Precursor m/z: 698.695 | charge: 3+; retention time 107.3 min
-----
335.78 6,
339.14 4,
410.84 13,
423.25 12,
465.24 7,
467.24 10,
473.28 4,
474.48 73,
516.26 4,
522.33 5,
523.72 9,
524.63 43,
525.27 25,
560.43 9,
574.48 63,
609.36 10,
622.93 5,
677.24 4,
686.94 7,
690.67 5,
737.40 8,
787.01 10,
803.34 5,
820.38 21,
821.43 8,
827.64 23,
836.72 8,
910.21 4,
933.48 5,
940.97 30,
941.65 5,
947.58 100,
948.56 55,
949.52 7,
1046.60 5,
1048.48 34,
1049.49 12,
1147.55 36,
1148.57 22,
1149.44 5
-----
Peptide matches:
1) (tmt)-M(ox)ENAELDVPIQSVFTR (99%)
Mods: a TMT 6/10/11-plex tag on the N-terminus and oxidation on M1
Monoisotopic mass: 2093.0666 Da
Share of listed intensity explained: 78%
From protein: Thrombospondin-1 (THBS1, P07996)
Observed mass: 2093.063 Da
Order not shown by the fragments: M1-E5, T15-R16
Annotated peaks:
  410.84 b5 2+
  423.25 y3
  465.24 y8-H2O 2+
  467.24 b6 2+
  474.48 y8 2+
  522.33 y4
  523.72 y9 2+
  574.48 b8 2+
  609.36 y5
  622.93 b9 2+
  737.40 y6
  787.01 b12 2+
  803.34 b5-NH3
  820.38 b5
  821.43 b5 13C
  827.64 b13-H2O 2+
  836.72 b13 2+
  910.21 b14 2+
  933.48 b6
  947.58 y8
  948.56 y8 13C
  1046.60 y9
  1048.48 b7
  1049.49 b7 13C
  1147.55 b8
  1148.57 b8 13C

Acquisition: Species of origin: Homo sapiens. Recorded for this sample: fraction: 2. The digestion used trypsin. Spectra were acquired by CID fragmentation; the instrument was Orbitrap Fusion Lumos. Fragments were measured at unit resolution, so match them within 0.5 m/z.